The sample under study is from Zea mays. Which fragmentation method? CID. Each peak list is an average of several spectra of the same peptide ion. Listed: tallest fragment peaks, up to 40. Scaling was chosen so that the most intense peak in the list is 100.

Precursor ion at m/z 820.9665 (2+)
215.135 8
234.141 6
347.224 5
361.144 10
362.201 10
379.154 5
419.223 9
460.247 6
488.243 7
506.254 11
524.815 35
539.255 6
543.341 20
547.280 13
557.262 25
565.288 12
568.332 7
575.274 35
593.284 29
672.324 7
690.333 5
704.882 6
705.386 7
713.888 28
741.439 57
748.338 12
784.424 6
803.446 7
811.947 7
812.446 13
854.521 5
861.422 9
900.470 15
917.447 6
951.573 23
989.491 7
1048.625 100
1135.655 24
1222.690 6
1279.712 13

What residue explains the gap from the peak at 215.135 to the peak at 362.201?
Difference 147.066, in line with phenylalanine (F) (residue mass 147.068).

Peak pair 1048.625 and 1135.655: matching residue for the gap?
Observed 87.030, residue mass 87.032, matched to serine (S).

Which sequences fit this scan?
TLFGSSPPIPTPVLSK
Confidence in the match: high

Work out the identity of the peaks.
y2 +SK at 234.141, y3 +L at 347.224, y5 +PV at 543.341, y7 +PT at 741.439, y8 +I at 854.521, y9 +P at 951.573, y10 +P at 1048.625, y10++ at 524.815, y11 +S at 1135.655, y11++ at 568.332, y12 +S at 1222.690, y13 +G at 1279.712, y14++ +F at 713.888, b2 +TL at 215.135, b3 +F at 362.201, b4 +G at 419.223, b5 +S at 506.254, b6 +S at 593.284, b7 +P at 690.333, b9 +PI at 900.470, y14-H2O++ at 704.882, b5-H2O at 488.243, b6-H2O at 575.274, b7-H2O at 672.324, a6 at 565.288, parent-H2O++ at 811.947, parent-NH3++ at 812.446, internal FGSS at 379.154, y14-H2O++ isotope at 705.386

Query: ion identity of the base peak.
The peak at m/z 1048.625 is y10: the last 10 residues (PPIPTPVLSK), charge 1+.